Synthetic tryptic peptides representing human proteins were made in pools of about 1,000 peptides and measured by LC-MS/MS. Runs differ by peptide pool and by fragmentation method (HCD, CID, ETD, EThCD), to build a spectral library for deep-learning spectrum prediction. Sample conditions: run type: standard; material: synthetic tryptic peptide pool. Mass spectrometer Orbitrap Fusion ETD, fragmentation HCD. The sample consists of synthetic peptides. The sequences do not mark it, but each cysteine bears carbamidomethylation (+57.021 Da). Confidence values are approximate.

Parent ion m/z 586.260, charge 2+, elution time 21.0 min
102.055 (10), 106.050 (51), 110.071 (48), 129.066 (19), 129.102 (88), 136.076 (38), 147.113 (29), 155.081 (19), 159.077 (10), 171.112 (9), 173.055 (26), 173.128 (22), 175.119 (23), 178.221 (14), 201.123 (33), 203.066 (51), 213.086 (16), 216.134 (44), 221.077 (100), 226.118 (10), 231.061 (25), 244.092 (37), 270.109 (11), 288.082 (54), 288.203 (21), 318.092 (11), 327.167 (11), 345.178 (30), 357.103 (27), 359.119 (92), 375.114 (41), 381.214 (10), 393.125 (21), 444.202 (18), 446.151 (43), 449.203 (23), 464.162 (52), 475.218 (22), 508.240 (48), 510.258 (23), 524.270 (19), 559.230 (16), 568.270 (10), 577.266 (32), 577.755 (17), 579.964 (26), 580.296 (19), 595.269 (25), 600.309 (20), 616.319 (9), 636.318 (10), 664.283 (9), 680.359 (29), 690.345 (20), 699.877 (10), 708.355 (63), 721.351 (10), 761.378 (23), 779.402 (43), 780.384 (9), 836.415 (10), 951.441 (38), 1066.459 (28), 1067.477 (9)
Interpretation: SKEYSIAGDDS
Posterior probability: 0.99
Alternative assignments: none
Mods: none
Calculated monoisotopic mass: 1170.5041 Da
Bonds covered: 9 of 10
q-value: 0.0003
Residues the ladder does not order: S1-K2
Peaks accounted for:
ion	m/z
y2	221.077
internal-AGDD	359.119
b6	708.355
internal-GDD	288.082
y5	464.162
y1	106.050
y2-H2O	203.066
b4	508.240
b2	216.134
y5-H2O	446.151
y4-H2O	375.114
b9	951.441
immonium Y	136.076
internal-AGD	244.092
internal-SI	201.123
b3	345.178
a6	680.359
b10	1066.459
internal-GD	173.055
internal-DD	231.061
b5	595.269
b7-H2O	761.378
internal-SI-CO	173.128
y4	393.125
b6-H2O	690.345
internal-AG	129.066
y6-H2O	559.230
b3-H2O	327.167
y3-H2O	318.092
immonium E	102.055
b8	836.415
y7	664.283
b10 isotope	1067.477